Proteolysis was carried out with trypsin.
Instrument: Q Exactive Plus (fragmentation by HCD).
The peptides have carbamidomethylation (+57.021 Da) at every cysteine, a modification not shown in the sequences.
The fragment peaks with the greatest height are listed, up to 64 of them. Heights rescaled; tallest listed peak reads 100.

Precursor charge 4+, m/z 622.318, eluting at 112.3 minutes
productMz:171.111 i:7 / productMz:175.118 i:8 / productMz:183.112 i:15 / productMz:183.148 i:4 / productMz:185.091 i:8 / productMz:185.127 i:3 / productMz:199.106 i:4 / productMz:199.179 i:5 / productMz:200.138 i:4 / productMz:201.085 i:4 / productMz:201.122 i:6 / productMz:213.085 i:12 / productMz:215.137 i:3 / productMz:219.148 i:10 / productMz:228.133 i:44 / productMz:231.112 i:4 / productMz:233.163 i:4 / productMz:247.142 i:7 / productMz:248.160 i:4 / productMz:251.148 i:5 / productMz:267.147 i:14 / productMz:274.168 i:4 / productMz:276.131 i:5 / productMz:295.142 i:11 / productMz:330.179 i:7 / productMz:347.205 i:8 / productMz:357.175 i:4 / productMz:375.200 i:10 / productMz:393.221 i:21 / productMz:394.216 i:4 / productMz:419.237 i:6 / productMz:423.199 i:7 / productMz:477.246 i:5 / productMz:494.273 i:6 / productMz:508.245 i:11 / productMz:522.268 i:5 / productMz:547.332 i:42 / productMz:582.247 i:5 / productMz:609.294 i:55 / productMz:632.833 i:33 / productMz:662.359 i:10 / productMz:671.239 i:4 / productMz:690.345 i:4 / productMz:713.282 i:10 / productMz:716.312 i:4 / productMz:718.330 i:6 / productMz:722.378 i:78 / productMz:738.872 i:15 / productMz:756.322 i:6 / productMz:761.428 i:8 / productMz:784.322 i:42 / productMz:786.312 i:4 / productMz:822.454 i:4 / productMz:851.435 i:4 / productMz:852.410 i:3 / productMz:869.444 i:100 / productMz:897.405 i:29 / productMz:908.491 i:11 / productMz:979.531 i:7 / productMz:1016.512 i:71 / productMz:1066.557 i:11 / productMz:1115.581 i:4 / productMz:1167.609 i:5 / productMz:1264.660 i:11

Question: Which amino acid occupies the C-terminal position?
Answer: Lysine (K).

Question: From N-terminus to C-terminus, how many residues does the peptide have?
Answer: It has 22 residues.

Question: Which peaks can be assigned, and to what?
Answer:
547.332  y4
274.168  y4²⁺
662.359  y5 +D
761.428  y6 +V
908.491  y7 +F
979.531  y8 +A
1066.557  y9 +S
1167.609  y10 +T
1264.660  y11 +P
632.833  y11²⁺
690.345  y12²⁺ +D
738.872  y13²⁺ +P
251.148  b2 +IH
582.247  b5 +ESD
713.282  b6 +M
784.322  b7 +A
897.405  b8 +L
357.175  int(PTSA)

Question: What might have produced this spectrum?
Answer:
  IHESDMALLPDPTSAFVDPFRK (prob. 99%)

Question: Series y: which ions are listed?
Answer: y4, y5, y6, y7, y8, y9, y10, y11, y12 and y13.